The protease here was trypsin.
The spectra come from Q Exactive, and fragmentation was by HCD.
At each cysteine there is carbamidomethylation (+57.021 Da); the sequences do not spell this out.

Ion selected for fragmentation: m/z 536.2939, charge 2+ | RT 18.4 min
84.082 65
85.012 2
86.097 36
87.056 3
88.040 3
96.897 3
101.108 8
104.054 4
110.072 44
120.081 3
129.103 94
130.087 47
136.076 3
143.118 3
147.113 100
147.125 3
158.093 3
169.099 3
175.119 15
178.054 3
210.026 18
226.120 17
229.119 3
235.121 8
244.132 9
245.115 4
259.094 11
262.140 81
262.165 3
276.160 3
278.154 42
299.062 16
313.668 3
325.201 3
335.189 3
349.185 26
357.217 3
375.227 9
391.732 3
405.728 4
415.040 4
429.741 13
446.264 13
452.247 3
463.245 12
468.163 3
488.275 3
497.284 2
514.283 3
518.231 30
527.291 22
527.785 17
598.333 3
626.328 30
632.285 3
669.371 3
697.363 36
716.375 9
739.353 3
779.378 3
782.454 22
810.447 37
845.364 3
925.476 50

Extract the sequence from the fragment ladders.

Precursor at m/z 536.2939 and 2+, hence neutral mass 1070.573 Da.

Reading the y ions from the C-terminus, with water plus a proton (19.018) as the start:
y1 147.113: +128.095 = K
y2 262.140: +115.027 = D
y3 375.227: +113.087 = L/I
y4 446.264: +71.037 = A
From the last y ion to the whole peptide (MH+): 625.32 = a gap, left open

b series read N-terminus first; origin at a proton (1.007):
b2 169.099: +168.092 = perhaps A + P (order unknown)
b3 325.201: +156.102 = R
b5 497.284: +172.083 = perhaps A + T (order unknown)
b6 626.328: +129.044 = E
b7 697.363: +71.035 = A
b8 810.447: +113.084 = L/I
b9 925.476: +115.029 = D
From: last b ion; to: whole peptide (MH+ - H2O); difference: 128.09 = K

That gives {168.092}R{172.083}EALDK; these steps do not settle the rest. L is written for L/I.

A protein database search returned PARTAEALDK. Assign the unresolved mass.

The gap of 168.092 is PA, calculated 168.090.
The gap of 172.083 is TA, calculated 172.085.
Its calculated mass is 1070.572 Da, and the precursor gives 1070.573.

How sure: confident
Ions assigned:
147.113  y1
129.103  y1-H2O
262.140  y2
84.082  immonium K-NH3
925.476  b9
130.087  y1-NH3
810.447  b8
86.097  immonium L/I
697.363  b7
626.328  b6
349.185  b7 2+
782.454  a8
527.291  parent-H2O 2+
527.785  parent-NH3 2+
446.264  y4
463.245  b9 2+
244.132  y2-H2O
375.227  y3
101.108  immonium K
405.728  b8 2+
245.115  y2-NH3
313.668  b6 2+
357.217  y3-H2O
88.040  immonium D
169.099  b2
325.201  b3
669.371  a7
452.247  y8 2+
229.119  internal-LD
598.333  a6
497.284  b5